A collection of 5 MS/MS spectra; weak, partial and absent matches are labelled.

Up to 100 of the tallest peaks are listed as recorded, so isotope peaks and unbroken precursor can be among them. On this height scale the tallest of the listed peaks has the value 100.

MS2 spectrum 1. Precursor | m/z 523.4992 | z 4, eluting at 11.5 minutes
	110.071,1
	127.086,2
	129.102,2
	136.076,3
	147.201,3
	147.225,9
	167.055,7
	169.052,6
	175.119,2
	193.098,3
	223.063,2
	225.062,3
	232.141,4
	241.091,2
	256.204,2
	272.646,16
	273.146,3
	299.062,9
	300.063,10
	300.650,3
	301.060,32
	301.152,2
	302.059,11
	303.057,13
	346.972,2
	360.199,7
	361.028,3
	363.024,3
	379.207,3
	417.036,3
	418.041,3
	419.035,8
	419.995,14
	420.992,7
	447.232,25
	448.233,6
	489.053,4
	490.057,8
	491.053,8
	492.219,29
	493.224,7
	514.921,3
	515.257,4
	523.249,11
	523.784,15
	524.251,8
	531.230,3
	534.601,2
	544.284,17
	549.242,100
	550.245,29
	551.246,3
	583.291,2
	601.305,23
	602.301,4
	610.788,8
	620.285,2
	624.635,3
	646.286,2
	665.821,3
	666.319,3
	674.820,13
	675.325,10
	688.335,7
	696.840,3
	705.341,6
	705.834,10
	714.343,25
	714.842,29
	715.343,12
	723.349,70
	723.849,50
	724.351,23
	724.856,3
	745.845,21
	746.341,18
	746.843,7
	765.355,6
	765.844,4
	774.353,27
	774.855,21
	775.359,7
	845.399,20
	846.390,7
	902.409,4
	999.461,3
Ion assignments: y(1) at 175.119, y(2) at 232.141, y(3) at 360.199, y(4) at 447.232, y(5) at 544.284, y(5) 2+ at 272.646, y(6) at 601.305, y(12) 2+ at 610.788, y(13) 2+ at 674.820, y(14) 2+ at 723.349, y(15) 3+ at 514.921, b(4) at 492.219, b(5) at 549.242, b(13) 2+ at 688.335, b(14) 2+ at 745.845, b(15) 2+ at 774.353, y(6)-H2O at 583.291, y(13)-H2O 2+ at 665.821, y(14)-H2O 2+ at 714.343, y(14)-NH3 2+ at 714.842, b(5)-H2O at 531.230, b(15)-H2O 2+ at 765.355, b(15)-NH3 2+ at 765.844, int R(+14.02)GGY at 448.233, imm Y at 136.076, y(5) 2+ iso1 at 273.146, b(4) iso1 at 493.224, y(15) 3+ iso1 at 515.257, b(5) iso1 at 550.245, b(5) iso2 at 551.246, y(13)-H2O 2+ iso1 at 666.319, y(13) 2+ iso1 at 675.325, y(14)-NH3 2+ iso1 at 715.343, y(14) 2+ iso1 at 723.849, y(14) 2+ iso2 at 724.351, y(14) 2+ iso3 at 724.856, b(14) 2+ iso1 at 746.341, b(14) 2+ iso2 at 746.843, b(15) 2+ iso1 at 774.855, b(15) 2+ iso2 at 775.359
Leading candidate: RGYDGPPQGR(+14.02)GGYDGPSQGR
Assignment confidence: 70%
Competing matches: RGYDGPPQGRGGYD(+14.02)GPSQGR - 10%
Observed mass: 2089.968 Da

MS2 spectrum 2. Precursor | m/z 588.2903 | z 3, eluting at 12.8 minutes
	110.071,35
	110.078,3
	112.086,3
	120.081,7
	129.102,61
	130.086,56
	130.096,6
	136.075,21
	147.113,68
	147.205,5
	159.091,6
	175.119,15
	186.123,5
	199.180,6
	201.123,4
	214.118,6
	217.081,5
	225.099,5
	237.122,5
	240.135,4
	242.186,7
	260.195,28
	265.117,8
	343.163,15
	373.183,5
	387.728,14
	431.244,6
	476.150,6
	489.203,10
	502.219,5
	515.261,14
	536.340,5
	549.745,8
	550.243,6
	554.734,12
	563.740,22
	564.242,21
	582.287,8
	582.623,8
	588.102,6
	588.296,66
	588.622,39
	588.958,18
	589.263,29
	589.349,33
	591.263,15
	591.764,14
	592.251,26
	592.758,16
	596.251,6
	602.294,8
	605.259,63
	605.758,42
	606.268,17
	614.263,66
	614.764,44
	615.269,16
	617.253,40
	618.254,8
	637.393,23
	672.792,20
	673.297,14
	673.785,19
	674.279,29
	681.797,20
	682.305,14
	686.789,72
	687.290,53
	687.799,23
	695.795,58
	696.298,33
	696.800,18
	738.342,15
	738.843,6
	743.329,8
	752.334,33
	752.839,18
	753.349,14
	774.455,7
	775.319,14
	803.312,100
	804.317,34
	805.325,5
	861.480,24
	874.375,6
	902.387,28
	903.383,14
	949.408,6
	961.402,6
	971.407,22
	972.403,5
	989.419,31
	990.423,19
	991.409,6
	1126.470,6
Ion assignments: y(1) at 147.113, y(2) at 260.195, y(4) at 536.340, y(5) at 637.393, y(6) at 774.455, y(6) 2+ at 387.728, y(7) at 861.480, y(7) 2+ at 431.244, b(2) at 217.081, b(3) at 373.183, b(4) at 502.219, b(5) at 617.253, b(6) at 674.279, b(7) at 803.312, b(8) at 902.387, b(9) at 989.419, b(10) at 1126.470, b(10) 2+ at 563.740, b(11) 2+ at 614.263, b(12) 2+ at 695.795, b(13) 2+ at 752.334, y(1)-H2O at 129.102, y(1)-NH3 at 130.086, y(2)-H2O at 242.186, b(9)-H2O at 971.407, b(10)-H2O 2+ at 554.734, b(11)-H2O 2+ at 605.259, b(12)-H2O 2+ at 686.789, b(13)-H2O 2+ at 743.329, a(7) at 775.319, parent-H2O 3+ at 582.287, int SH at 225.099, int TY-CO at 237.122, int TY at 265.117, int HTYI at 515.261, imm H at 110.071, imm R-NH3 at 112.086, imm Y at 136.075, b(10) 2+ iso1 at 564.242, parent-H2O 3+ iso1 at 582.623, b(11)-H2O 2+ iso1 at 605.758, b(11) 2+ iso1 at 614.764, b(11) 2+ iso2 at 615.269, b(5) iso1 at 618.254, b(12)-H2O 2+ iso1 at 687.290, b(12) 2+ iso1 at 696.298, b(12) 2+ iso2 at 696.800, b(13) 2+ iso1 at 752.839, b(7) iso1 at 804.317, b(7) iso2 at 805.325, b(8) iso1 at 903.383, b(9)-H2O iso1 at 972.403, b(9) iso1 at 990.423
Leading candidate: SEREN(+0.98)GEVSHTYIIK
Assignment confidence: 98%
Mods: deamidation on N5
Mass error: -2.4 ppm
Explained intensity: 70%
Observed mass: 1761.849 Da

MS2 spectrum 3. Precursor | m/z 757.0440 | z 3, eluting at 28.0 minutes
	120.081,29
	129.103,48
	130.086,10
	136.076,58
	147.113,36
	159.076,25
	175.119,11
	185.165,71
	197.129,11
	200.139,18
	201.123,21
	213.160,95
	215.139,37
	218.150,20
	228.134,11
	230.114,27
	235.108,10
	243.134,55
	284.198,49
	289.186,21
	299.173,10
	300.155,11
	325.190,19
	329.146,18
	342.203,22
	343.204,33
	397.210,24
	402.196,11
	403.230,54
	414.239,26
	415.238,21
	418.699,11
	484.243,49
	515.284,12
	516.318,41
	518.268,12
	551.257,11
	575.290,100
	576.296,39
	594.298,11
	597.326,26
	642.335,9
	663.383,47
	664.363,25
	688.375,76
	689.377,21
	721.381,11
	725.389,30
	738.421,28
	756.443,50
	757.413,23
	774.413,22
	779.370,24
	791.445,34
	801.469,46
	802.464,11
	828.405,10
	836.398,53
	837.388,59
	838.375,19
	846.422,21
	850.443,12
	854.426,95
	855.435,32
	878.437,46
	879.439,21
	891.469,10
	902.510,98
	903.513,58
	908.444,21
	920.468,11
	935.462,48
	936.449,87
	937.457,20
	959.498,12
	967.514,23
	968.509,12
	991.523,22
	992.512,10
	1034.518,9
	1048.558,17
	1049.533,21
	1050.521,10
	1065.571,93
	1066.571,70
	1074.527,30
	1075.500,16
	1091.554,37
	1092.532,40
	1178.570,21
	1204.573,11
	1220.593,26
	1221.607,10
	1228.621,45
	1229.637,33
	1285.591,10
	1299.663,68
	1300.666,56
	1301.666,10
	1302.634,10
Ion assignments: y(1) at 147.113, y(3) at 397.210, y(4) at 484.243, y(5) at 597.326, y(6) at 725.389, y(7) at 854.426, y(8) at 967.514, y(18) 2+ at 1091.554, b(3) at 402.196, b(4) at 515.284, b(7) at 846.422, b(8) at 959.498, b(9) at 1074.527, b(11) at 1302.634, y(1)-H2O at 129.103, y(1)-NH3 at 130.086, y(10)-NH3 at 1178.570, b(5)-NH3 2+ at 300.155, b(7)-H2O at 828.405, b(11)-NH3 at 1285.591, imm Y at 136.076, y(7) iso1 at 855.435, y(8) iso1 at 968.509
Leading candidate: SKE(+57.02)LTTEIDNNIEQISSYK
Assignment confidence: 40%
Competing matches: SK(+57.02)ELTTEIDNNIEQISSYK - 25%; (+57.02)-SKELTTEIDNNIEQISSYK - 5%
Observed mass: 2268.110 Da

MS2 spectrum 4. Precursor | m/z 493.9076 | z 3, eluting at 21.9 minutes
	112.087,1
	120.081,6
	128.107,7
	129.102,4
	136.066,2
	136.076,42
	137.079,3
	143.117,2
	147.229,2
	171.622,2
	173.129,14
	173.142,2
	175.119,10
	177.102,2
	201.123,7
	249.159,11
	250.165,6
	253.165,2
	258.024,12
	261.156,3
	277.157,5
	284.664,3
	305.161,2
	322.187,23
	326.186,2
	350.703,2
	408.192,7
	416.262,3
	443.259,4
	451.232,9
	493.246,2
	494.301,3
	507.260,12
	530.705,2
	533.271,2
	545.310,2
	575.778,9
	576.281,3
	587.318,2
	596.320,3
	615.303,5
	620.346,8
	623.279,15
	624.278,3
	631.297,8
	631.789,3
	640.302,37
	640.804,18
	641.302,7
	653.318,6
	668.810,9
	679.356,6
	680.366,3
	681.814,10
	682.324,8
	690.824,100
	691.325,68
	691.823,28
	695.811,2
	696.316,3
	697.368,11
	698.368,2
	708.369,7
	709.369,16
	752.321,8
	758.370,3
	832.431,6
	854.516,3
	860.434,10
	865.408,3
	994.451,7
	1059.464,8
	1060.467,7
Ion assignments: y(1) at 175.119, y(2) at 322.187, y(3) at 451.232, y(4) at 623.279, y(5) at 752.321, y(6) at 865.408, y(7) at 994.451, y(8) 2+ at 575.778, y(9) 2+ at 640.302, y(10) 2+ at 690.824, b(2) at 201.123, y(2)-NH3 at 305.161, y(9)-H2O 2+ at 631.297, y(9)-NH3 2+ at 631.789, y(10)-H2O 2+ at 681.814, a(2) at 173.129, imm R-NH3 at 112.087, imm F at 120.081, y(8) 2+ iso1 at 576.281, y(4) iso1 at 624.278, y(9) 2+ iso1 at 640.804, y(9) 2+ iso2 at 641.302, y(10) 2+ iso1 at 691.325, y(10) 2+ iso2 at 691.823
Leading candidate: VTERELED(+57.02)EFR
Assignment confidence: 70%
Observed mass: 1478.701 Da

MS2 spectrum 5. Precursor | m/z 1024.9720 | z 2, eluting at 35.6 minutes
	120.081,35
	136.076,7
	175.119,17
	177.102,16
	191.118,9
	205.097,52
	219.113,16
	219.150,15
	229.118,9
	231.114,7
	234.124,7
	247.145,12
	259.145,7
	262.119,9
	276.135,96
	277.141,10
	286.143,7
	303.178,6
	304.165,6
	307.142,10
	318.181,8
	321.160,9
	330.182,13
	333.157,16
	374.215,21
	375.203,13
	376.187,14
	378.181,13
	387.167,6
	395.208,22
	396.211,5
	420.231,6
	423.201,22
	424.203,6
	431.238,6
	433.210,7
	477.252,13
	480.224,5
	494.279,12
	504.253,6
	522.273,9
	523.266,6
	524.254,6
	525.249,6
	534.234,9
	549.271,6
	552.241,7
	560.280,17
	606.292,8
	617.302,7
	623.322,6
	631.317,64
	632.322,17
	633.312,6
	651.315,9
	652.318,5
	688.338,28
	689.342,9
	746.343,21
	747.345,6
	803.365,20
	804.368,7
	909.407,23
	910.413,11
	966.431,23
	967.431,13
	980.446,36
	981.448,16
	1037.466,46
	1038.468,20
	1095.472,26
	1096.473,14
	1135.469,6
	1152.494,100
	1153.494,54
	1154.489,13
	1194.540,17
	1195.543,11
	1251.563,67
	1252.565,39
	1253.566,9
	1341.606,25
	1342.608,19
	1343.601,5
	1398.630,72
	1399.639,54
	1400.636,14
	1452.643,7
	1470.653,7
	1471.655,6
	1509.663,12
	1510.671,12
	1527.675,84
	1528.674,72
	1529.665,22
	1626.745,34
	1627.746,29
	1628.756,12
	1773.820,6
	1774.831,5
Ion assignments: y(1) at 175.119, y(2) at 303.178, y(3) at 374.215, y(5) at 560.280, y(6) at 631.317, y(7) at 746.343, y(8) at 909.407, y(9) at 980.446, y(10) at 1152.494, y(11) at 1251.563, y(12) at 1398.630, y(13) at 1527.675, y(14) at 1626.745, y(15) at 1773.820, b(2) at 205.097, b(3) at 276.135, b(4) at 423.201, b(5) at 522.273, b(6) at 651.315, y(10)-NH3 at 1135.469, y(13)-H2O at 1509.663, a(2) at 177.102, a(4) at 395.208, a(5) at 494.279, a(6) at 623.322, int FA-CO at 191.118, int FA at 219.113, int FV-CO at 219.150, int VE at 229.118, int FV at 247.145, int AFV at 318.181, int FVE at 376.187, imm F at 120.081, imm Y at 136.076, b(3) iso1 at 277.141, a(4) iso1 at 396.211, b(4) iso1 at 424.203, y(6) iso1 at 632.322, b(6) iso1 at 652.318, y(7) iso1 at 747.345, y(8) iso1 at 910.413, y(9) iso1 at 981.448, y(10) iso1 at 1153.494, y(10) iso2 at 1154.489, y(11) iso1 at 1252.565, y(11) iso2 at 1253.566, y(12) iso1 at 1399.639, y(12) iso2 at 1400.636, y(13)-H2O iso1 at 1510.671, y(13) iso1 at 1528.674, y(13) iso2 at 1529.665, y(14) iso1 at 1627.746, y(14) iso2 at 1628.756, y(15) iso1 at 1774.831
Leading candidate: GFAFVEFVD(+57.02)AYDAGEAQR
Assignment confidence: 45%
Competing matches: GFAFVEFVDAYD(+57.02)AGEAQR - 25%
Observed mass: 2047.929 Da

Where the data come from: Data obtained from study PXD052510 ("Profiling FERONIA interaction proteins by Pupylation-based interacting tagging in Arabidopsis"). The analysed material came from Arabidopsis thaliana. The sample: strain: Col-0; extract: anti-FLAG immunoprecipitation of pupylated proteins. The sample was digested using trypsin. MS instrument: Orbitrap Fusion Lumos | fragmentation: HCD.